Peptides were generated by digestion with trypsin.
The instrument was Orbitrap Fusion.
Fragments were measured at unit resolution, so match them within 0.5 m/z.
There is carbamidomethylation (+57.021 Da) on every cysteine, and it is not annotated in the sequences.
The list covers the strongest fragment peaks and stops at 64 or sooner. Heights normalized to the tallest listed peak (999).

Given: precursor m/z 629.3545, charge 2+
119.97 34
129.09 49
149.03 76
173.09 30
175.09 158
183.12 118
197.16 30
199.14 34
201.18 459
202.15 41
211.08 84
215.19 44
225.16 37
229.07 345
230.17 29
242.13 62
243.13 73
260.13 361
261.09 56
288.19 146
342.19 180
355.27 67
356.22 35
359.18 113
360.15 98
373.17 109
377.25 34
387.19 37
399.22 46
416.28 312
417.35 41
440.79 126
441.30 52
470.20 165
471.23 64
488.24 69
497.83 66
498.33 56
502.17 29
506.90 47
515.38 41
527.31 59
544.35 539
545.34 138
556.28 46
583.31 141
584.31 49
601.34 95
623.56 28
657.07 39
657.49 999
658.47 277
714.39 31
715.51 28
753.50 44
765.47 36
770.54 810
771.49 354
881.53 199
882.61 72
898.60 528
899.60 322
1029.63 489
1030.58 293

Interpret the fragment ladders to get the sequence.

Since the precursor at m/z 629.3545 has charge 2+, its neutral mass is 1256.694 Da.

y fragments, read from the C-terminus, starting with one water and one proton (19.018):
y1 175.09: +156.07 = R
y2 288.19: +113.10 = L/I
y3 416.28: +128.09 = K/Q
y4 544.35: +128.07 = K/Q
y5 657.49: +113.14 = L/I
y6 770.54: +113.05 = L/I
y7 898.60: +128.06 = K/Q
y8 1029.63: +131.03 = M
Mass difference, last y ion to MH+: 228.07 = a gap consistent with D + L/I, or E + V, or M + P, or N + N

b ladder, read from the N-terminal end, beginning with a proton (1.007):
b2 229.07: +228.06 = a gap consistent with D + L/I, or E + V, or M + P, or N + N
b3 360.15: +131.08 = M
b4 488.24: +128.09 = K/Q
b5 601.34: +113.10 = L/I
b6 714.39: +113.05 = L/I

Together the steps give <228.06>M(K/Q)LL(K/Q)(K/Q)LR, with each open stretch written as its mass. Leu and Ile weigh the same, so both are written L.

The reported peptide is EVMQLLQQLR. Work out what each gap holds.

228.06 = EV (calculated 228.111)
Total: 1256.691 Da calculated, 1256.694 Da from the precursor.

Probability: 99%
Peak labels: 175.09 = y1, 288.19 = y2, 416.28 = y3, 544.35 = y4, 657.49 = y5, 770.54 = y6, 898.60 = y7, 1029.63 = y8, 515.38 = y8 2+, 229.07 = b2, 360.15 = b3, 488.24 = b4, 601.34 = b5, 714.39 = b6, 399.22 = y3-NH3, 527.31 = y4-NH3, 753.50 = y6-NH3, 881.53 = y7-NH3, 211.08 = b2-H2O, 342.19 = b3-H2O, 470.20 = b4-H2O, 583.31 = b5-H2O, 201.18 = a2, 417.35 = y3 M+1, 545.34 = y4 M+1, 658.47 = y5 M+1, 771.49 = y6 M+1, 882.61 = y7-NH3 M+1, 899.60 = y7 M+1, 1030.58 = y8 M+1